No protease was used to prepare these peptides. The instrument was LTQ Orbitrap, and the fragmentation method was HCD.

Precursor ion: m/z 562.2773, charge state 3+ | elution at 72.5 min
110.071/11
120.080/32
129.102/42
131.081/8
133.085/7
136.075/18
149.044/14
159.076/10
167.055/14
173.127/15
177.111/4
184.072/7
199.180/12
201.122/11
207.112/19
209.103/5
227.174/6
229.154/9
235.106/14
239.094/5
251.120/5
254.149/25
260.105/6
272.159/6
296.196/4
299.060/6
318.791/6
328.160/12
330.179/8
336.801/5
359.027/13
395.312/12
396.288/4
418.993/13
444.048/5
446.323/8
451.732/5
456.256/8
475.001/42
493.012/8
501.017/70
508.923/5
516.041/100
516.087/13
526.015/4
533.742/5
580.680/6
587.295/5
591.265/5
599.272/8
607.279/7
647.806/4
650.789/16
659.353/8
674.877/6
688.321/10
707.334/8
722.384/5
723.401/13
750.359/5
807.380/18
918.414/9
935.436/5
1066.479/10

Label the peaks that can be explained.
110.07 = imm H, 120.08 = imm F, 131.08 = a2, 136.08 = imm Y, 159.08 = b2, 254.15 = b3-H2O, 272.16 = b3, 328.16 = y3, 456.26 = y4, 533.74 = y9²⁺, 587.30 = y5, 607.28 = y10²⁺, 650.79 = y11²⁺, 707.33 = y12²⁺, 750.36 = y6, 807.38 = y7, 918.41 = y8-NH3, 935.44 = y8, 1066.48 = y9

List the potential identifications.
ASLLSFMQGYMKHAT (99%)

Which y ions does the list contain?
y3, y4, y5, y6, y7, y8, y9, y10, y11 and y12.

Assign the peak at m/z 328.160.
The ion observed at m/z 328.160 is y3. It represents the last 3 residues (HAT), charge 1+.

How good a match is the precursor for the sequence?
Theoretical m/z = 562.2777, thus error = -0.7 ppm.

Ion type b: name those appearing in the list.
b2 and b3.